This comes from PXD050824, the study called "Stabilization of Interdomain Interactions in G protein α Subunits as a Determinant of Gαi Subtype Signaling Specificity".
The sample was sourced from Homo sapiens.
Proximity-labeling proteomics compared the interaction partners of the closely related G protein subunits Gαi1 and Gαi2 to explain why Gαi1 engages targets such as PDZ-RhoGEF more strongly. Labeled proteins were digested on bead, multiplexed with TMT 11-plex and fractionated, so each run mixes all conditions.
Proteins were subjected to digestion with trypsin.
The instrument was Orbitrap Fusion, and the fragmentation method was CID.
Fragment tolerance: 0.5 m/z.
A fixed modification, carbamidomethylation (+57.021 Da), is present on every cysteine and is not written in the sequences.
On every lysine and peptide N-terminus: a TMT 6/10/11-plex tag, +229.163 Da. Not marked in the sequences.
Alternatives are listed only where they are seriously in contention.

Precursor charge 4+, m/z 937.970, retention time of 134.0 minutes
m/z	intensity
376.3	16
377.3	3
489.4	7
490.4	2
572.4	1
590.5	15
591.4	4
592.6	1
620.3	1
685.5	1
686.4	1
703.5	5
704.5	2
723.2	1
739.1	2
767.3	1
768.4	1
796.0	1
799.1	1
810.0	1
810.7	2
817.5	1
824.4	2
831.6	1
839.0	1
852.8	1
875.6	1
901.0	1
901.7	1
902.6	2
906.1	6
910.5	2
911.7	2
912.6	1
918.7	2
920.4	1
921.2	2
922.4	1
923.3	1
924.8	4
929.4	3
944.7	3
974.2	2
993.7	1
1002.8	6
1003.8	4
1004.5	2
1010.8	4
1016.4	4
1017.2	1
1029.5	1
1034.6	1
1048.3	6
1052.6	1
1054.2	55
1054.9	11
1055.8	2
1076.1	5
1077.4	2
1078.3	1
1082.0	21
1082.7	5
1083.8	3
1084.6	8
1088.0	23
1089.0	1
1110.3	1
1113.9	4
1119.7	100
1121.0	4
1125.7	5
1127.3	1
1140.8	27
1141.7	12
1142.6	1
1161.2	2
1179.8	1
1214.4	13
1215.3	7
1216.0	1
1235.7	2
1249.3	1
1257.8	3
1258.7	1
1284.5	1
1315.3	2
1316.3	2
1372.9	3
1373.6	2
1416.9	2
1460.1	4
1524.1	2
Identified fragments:
376.3	y1
377.3	y1 13C
489.4	y2
490.4	y2 13C
590.5	y3
591.4	y3 13C
703.5	y4
704.5	y4 13C
918.7	y6
1002.8	b13++
1140.8	b15++
1214.4	b16++
1257.8	b17++
1372.9	b19++
Call: DGEQIEQEEDDEKYIFSDDSSQLTIK (almost certain)
Calculated monoisotopic mass: 3747.8459 Da; Intensity explained: 22%; Backbone bonds with an ion: 10 of 25; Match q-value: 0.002; Protein: Neural cell adhesion molecule 1 (NCAM1, P13591); Protein positions: 250-275; Organism: Homo sapiens